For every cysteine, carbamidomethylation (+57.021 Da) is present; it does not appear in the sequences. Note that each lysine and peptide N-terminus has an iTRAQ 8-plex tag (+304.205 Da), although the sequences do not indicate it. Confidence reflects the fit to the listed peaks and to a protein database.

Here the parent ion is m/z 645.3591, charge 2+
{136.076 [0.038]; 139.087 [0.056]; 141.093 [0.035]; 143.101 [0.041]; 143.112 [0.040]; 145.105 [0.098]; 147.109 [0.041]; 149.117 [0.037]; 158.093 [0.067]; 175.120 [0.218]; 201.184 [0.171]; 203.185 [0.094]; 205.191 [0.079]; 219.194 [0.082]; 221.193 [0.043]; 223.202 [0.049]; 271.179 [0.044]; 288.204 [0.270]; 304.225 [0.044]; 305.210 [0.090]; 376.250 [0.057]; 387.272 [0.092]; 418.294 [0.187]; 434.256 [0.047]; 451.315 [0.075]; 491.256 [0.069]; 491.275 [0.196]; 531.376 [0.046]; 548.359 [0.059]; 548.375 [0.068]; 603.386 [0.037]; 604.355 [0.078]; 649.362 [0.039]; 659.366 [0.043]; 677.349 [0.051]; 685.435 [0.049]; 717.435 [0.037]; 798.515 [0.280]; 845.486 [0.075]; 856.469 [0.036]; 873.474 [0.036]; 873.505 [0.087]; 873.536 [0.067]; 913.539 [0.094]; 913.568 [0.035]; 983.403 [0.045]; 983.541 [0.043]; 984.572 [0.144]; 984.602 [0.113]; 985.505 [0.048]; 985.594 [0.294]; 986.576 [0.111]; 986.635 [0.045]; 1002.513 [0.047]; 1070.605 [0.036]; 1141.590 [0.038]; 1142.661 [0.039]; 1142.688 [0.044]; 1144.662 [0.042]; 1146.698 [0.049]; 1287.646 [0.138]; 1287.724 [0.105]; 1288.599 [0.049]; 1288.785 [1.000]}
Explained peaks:
175.120 → y1
288.204 → y2
856.469 → y7
434.256 → b1
491.275 → b2
677.349 → b3
1002.513 → b6
158.093 → y1-17
271.179 → y2-17
649.362 → a3
305.210 → cleaved tag
Peptide: EGWPLDIR (prob. 95%)
Mods: only the fixed ones
Calculated mass: 1288.7082 Da
Error: -3.6 ppm
Intensity explained: 18%
Bond coverage: 5 of 7
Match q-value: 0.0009
Protein's organism: Felis catus
Measured neutral mass: 1288.704 Da

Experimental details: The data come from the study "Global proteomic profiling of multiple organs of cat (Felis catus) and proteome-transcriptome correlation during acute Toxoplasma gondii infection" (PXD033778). Sampled organism(s): Felis catus. Digest: trypsin. The experiment used TripleTOF 5600 as its mass spectrometer.